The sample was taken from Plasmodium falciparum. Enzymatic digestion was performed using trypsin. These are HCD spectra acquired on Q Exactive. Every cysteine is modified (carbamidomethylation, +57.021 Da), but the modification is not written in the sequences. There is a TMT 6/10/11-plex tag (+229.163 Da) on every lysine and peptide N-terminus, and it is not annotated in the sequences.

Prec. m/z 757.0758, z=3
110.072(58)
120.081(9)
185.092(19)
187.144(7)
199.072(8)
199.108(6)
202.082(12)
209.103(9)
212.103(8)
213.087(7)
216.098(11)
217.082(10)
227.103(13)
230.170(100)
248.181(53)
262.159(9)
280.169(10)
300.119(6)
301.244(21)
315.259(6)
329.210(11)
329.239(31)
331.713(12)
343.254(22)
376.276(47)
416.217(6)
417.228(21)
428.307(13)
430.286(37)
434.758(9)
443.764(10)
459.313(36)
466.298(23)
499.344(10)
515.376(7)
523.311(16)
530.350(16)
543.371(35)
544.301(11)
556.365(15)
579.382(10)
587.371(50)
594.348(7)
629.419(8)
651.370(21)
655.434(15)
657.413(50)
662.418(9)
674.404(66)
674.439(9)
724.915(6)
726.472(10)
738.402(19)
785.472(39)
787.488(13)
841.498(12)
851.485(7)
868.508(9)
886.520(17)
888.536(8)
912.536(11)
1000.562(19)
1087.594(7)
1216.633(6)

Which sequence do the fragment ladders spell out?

Since the precursor at m/z 757.0758 has charge 3+, its neutral mass is 2268.206 Da.

y series, read from the C-terminus, starting from water plus a proton (19.018):
y1 376.276: +357.258 = K(+229.16)
y2 523.311: +147.035 = M(+15.99)
y3 594.348: +71.037 = A
y4 651.370: +57.022 = G
y5 738.402: +87.032 = S
y6 851.485: +113.083 = L/I
Delta (MH+ - last y): 1417.73 = a gap, not read here

b series, N-terminal end first, starting from the mass of a proton (1.007):
b1 343.254: +342.247 = L/I with the terminal +229.16
b2 430.286: +87.032 = S
b3 543.371: +113.085 = L/I
b4 657.413: +114.042 = N
b5 785.472: +128.059 = Q
b6 886.520: +101.048 = T
b7 1000.562: +114.042 = N
b8 1087.594: +87.032 = S
b9 1216.633: +129.039 = E

The complement of y 851.485 lies 202.10 from b 1216.633: tentatively T + T

Putting the steps together: LSLNQTNSE<gap 202.10>LSGAM(ox)K. This is not a full sequence. L = Leu or Ile.

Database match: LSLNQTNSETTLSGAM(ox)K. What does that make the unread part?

The gap of 202.10 is TT, calculated 202.095.
Total: 2268.204 Da calculated, 2268.206 Da from the precursor.

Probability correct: 0.99
Assigned peaks: int. SGA at 216.098, cleaved tag at 230.170, y(2)^2+ at 262.159, a(1) at 315.259, b(1) at 343.254, y(1) at 376.276, b(2) at 430.286, y(2)-64 at 459.313, a(3) at 515.376, y(2) at 523.311, y(3)-64 at 530.350, b(3) at 543.371, y(4)-64 at 587.371, y(3) at 594.348, a(4) at 629.419, y(4) at 651.370, b(4) at 657.413, y(5)-64 at 674.404, y(5) at 738.402, b(5) at 785.472, y(6)-64 at 787.488, y(6) at 851.485, b(6)-18 at 868.508, b(6) at 886.520, y(7)-64 at 888.536, b(7) at 1000.562, b(8) at 1087.594, b(9) at 1216.633